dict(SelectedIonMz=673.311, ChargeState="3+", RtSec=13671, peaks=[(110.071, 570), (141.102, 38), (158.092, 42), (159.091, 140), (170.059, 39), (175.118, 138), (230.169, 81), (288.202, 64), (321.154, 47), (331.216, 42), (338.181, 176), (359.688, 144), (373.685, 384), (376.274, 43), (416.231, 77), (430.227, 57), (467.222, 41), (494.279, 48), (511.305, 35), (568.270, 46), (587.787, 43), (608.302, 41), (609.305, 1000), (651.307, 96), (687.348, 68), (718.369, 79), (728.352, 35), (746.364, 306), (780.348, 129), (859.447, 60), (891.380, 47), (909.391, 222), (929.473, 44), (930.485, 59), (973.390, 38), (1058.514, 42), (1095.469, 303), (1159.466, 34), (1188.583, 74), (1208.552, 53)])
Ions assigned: y1 +R = 175.118; y2 +Y = 338.181; y3 +E = 467.222; y4 +T = 568.270; y7 +EEM(+15.99) = 973.390; y8 +W = 1159.466; b1 +(+229.16)-T = 331.216; b2 +Y = 494.279; b3 +D = 609.305; b4 +H = 746.364; b4++ = 373.685; b5 +L = 859.447; b5++ = 430.227; b7++ +WE = 587.787; y1-NH3 = 158.092; y2-NH3 = 321.154; y5-CH4SO = 651.307; y6-CH4SO = 780.348; y7-CH4SO = 909.391; y8-CH4SO = 1095.469; y9-CH4SO = 1208.552; b4-H2O = 728.352; a4 = 718.369; imm H = 110.071; imm W = 159.091; tag ion = 230.169
What it could be:
- (+229.16)-TYDHLWEEM(+15.99)TEYR (high, 99%)
PTMs: a TMT 6/10/11-plex tag on the N-terminus and oxidation on M9
Elemental formula: C87[13C]4H129N20[15N]O29S
Calculated monoisotopic mass: 2016.9090 Da
Intensity explained: 84%
Cleavages seen: 11 of 12
Observed mass: 2016.911 Da
Stretches of unproven order: E8-M9

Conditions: In terms of species, the sample is from Chlamydomonas reinhardtii. Sample details: method: TMT 6-plex, Q Exactive Plus. Protease used: trypsin. Acquired with HCD fragmentation.